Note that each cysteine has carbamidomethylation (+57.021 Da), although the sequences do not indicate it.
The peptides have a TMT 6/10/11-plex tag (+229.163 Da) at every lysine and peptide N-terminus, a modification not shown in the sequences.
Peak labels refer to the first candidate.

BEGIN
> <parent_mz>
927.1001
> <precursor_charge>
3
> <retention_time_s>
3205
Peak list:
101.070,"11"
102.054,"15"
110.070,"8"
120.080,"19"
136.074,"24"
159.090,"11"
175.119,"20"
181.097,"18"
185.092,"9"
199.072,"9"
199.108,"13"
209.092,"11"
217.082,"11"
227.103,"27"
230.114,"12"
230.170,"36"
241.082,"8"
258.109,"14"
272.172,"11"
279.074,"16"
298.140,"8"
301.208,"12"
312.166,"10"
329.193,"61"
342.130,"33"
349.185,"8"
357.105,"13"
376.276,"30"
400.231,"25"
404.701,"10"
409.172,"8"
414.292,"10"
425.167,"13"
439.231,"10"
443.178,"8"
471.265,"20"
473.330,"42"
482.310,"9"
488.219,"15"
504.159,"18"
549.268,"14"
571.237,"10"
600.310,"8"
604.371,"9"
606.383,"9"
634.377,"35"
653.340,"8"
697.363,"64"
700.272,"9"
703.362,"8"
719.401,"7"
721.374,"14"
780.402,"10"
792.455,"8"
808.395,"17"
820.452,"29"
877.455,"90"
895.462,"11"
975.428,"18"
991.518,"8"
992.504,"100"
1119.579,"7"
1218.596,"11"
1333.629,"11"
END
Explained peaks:
ion	m/z
y1 +R	175.119
y3 +PG	329.193
y4 +A	400.231
y5 +A	471.265
y6 +E	600.310
y7 +P	697.363
y7^2+	349.185
y9 +PT[+79.9663]	975.428
y9^2+	488.219
b1 +A	301.208
b2 +L	414.292
b4 +GY	634.377
b5 +W	820.452
b7 +GD	992.504
b9 +PE	1218.596
b10 +D	1333.629
y3-NH3	312.166
y8-H3PO4	780.402
y9-H3PO4	877.455
y9-H3PO4^2+	439.231
y11-H3PO4	1119.579
a4	606.383
internal-DT-H2O	199.072
internal-PE-CO	199.108
internal-PE-H2O	209.092
internal-DT	217.082
internal-PE	227.103
internal-TQ	230.114
internal-QE	258.109
internal-PT[+79.9663]	279.074
internal-PEA	298.140
internal-DPE	342.130
internal-PEDT	443.178
internal-PEDTQ	571.237
immonium Q	101.070
immonium E	102.054
immonium Y	136.074
immonium W	159.090
intact tag	230.170
Candidate: ALGYWGDPEDTQELPT[+79.9663]PEAAPGR - high, 99%
Modifications: phosphorylation on T16; Bonds covered: 14 of 22; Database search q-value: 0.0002; Residues whose order the peaks leave open: G3-Y4, G6-D7, P8-E9, T11-L14, P15-T16, P21-G22

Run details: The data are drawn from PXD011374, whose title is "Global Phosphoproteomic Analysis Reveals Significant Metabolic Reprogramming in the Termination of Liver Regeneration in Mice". In terms of species, the sample is from Mus musculus. Experimental condition: material: liver; extract: phosphopeptides (IMAC enrichment). The digestion used trypsin. The instrument in this experiment was Q Exactive Plus; ions were fragmented by HCD.